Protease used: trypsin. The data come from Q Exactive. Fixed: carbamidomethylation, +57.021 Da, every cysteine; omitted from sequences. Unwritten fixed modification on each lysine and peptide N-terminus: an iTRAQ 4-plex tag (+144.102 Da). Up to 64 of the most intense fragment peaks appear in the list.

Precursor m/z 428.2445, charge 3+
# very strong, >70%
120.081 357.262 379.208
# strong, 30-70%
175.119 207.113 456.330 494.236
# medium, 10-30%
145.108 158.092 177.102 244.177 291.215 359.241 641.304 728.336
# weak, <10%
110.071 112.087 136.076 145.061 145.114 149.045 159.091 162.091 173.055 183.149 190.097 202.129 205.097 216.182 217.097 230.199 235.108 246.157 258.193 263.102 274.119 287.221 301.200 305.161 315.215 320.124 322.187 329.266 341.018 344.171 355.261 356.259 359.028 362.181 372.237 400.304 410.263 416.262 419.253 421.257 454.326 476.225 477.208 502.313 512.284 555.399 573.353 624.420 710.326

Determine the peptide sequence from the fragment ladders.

The precursor ion at m/z 428.2445 carries charge 3+, so its neutral mass is 1281.712 Da.

y-ion ladder, read starting at the C-terminus, from H2O plus a proton (19.018):
y1 175.119: +156.101 = R
y2 322.187: +147.068 = F
y3 379.208: +57.021 = G
y4 494.236: +115.028 = D
y5 641.304: +147.068 = F
y6 728.336: +87.032 = S
From the final y ion to the whole peptide (MH+): 554.38 = an open gap

Reading the b ions from the N-terminus, with a proton (1.007) as the start:
b1 244.177: +243.170 = V with the terminal +144.10
b2 357.262: +113.085 = L/I
b3 456.330: +99.068 = V
b4 555.399: +99.069 = V

VLVVSFDGFR, calculated mass 1281.720 Da, is the peptide that was matched. Caveat: nothing in these steps tells L from I.

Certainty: probable
Fragment assignments:
120.081 → F immonium
379.208 → y3
357.262 → b2
456.330 → b3
494.236 → y4
175.119 → y1
207.113 → int(SF-CO)
244.177 → b1
145.108 → intact tag
728.336 → y6
641.304 → y5
158.092 → y1-NH3
177.102 → int(GF-CO)
216.182 → a1
555.399 → b4
305.161 → y2-NH3
624.420 → b5-H2O
263.102 → int(FD)
477.208 → y4-NH3
362.181 → y3-NH3
205.097 → int(GF)
235.108 → int(SF)
322.187 → y2
320.124 → int(FDG)
476.225 → y4-H2O
329.266 → a2
173.055 → int(DG)
710.326 → y6-H2O
217.097 → int(SF-H2O)
112.087 → R-NH3 immonium
145.061 → int(DG-CO)